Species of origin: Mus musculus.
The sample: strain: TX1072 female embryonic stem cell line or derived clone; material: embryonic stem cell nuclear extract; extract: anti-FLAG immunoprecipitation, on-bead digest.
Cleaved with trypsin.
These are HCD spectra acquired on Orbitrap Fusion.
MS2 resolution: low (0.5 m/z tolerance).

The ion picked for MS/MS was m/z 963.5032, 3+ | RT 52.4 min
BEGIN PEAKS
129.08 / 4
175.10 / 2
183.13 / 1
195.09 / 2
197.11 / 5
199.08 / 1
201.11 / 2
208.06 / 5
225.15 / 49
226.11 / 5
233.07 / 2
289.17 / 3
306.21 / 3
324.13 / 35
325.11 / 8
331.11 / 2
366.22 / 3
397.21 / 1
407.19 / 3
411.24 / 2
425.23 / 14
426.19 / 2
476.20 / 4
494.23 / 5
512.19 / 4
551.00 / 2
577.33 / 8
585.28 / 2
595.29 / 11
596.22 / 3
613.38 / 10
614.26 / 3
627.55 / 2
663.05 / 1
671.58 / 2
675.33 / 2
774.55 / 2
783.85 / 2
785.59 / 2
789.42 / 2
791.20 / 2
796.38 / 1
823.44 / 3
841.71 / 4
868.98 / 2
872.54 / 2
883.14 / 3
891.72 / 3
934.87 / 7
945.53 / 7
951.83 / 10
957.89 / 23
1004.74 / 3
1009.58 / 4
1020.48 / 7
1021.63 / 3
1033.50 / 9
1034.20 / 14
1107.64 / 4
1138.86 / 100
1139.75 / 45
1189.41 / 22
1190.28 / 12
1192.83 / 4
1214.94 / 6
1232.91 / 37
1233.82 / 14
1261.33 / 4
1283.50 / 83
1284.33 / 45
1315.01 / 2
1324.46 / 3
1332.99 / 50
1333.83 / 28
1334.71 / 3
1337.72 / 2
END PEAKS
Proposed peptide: SHVTSTPIPRPPAPLETSPTFAVSENR
Match confidence: 0.99
Calculated mass: 2887.4828 Da
Matched intensity: 65%
Bond coverage: 13 of 26
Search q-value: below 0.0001
Species: Mus musculus
Stretches of unproven order: S1-H2, P7-I8, P9-T17, P19-T20, A22-V23, S24-E25
Peak annotations: 175.10 y(1) +R, 289.17 y(2) +N, 675.33 y(6), 1020.48 y(9) +PTF, 1033.50 y(19)²⁺, 1138.86 y(21)²⁺ +PI, 1189.41 y(22)²⁺ +T, 1232.91 y(23)²⁺ +S, 1283.50 y(24)²⁺ +T, 1332.99 y(25)²⁺ +V, 225.15 b(2) +SH, 324.13 b(3) +V, 425.23 b(4) +T, 512.19 b(5) +S, 613.38 b(6) +T, 823.44 b(8) +PI, 891.72 b(17)²⁺, 1034.20 b(20)²⁺ +SPT, 1192.83 b(23)²⁺ +FAV, 306.21 b(3)-H2O, 407.19 b(4)-H2O, 494.23 b(5)-H2O, 595.29 b(6)-H2O, 197.11 a(2), 585.28 a(6), 957.89 parent-H2O³⁺, 426.19 b(4) isotope, 596.22 b(6)-H2O isotope, 614.26 b(6) isotope, 1021.63 y(9) isotope